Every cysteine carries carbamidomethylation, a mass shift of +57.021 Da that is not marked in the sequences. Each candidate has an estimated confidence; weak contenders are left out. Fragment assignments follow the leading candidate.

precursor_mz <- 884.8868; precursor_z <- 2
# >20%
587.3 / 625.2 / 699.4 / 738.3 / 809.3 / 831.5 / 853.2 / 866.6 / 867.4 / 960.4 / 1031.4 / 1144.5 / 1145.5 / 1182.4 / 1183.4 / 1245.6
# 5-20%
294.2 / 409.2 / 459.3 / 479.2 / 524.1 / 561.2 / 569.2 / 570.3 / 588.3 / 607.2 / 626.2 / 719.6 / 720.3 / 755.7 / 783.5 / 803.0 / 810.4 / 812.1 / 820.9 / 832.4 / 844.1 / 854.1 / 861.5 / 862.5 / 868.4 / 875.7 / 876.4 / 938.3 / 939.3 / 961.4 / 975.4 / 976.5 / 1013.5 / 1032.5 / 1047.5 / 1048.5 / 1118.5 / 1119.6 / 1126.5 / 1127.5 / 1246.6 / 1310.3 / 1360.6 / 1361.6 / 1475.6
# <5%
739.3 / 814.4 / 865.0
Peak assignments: 294.2 = y2 +M[Oxidation]Q, 409.2 = y3 +D, 524.1 = y4 +D, 625.2 = y5 +T, 738.3 = y6 +I, 809.3 = y7 +A, 938.3 = y8 +E, 1182.4 = y10 +PF, 459.3 = b5, 587.3 = b6 +Q, 831.5 = b8 +PF, 960.4 = b9 +E, 1031.4 = b10 +A, 1144.5 = b11 +I, 1245.6 = b12 +T, 1360.6 = b13 +D, 1475.6 = b14 +D, 812.1 = b15++ +M[Oxidation], 607.2 = y5-H2O, 569.2 = b6-H2O, 814.4 = b8-NH3, 1013.5 = b10-H2O, 1126.5 = b11-H2O, 875.7 = p-H2O++, 588.3 = b6 iso1, 626.2 = y5 iso1, 739.3 = y6 iso1, 810.4 = y7 iso1, 832.4 = b8 iso1, 939.3 = y8 iso1, 961.4 = b9 iso1, 1032.5 = b10 iso1, 1145.5 = b11 iso1, 1183.4 = y10 iso1, 1246.6 = b12 iso1, 1361.6 = b13 iso1
Best match: GGTDKQPFEAITDDM[Oxidation]Q
Match confidence: firm, 99%
Next best: none
Elemental formula: C73H113N19O30S
Error: -1.8 ppm
Protein match: Uncharacterized protein (A0A8W8IL47)
Precursor neutral mass: 1767.759 Da
Order taken from the database: G1-K5, P7-F8

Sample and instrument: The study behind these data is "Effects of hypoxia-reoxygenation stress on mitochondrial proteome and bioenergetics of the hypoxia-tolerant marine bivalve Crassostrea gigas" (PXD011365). Origin (species): Magallana gigas. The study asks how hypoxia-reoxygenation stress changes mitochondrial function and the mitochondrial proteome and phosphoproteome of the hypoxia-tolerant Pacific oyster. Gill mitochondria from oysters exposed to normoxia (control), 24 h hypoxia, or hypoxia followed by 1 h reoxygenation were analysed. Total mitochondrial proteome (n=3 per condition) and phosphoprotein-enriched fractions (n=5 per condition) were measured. Sample details: material: gill mitochondria; extract: phosphoprotein-enriched mitochondrial proteins. Peptides were produced with trypsin as the protease. Low-resolution MS/MS; allow 0.5 m/z on fragment masses.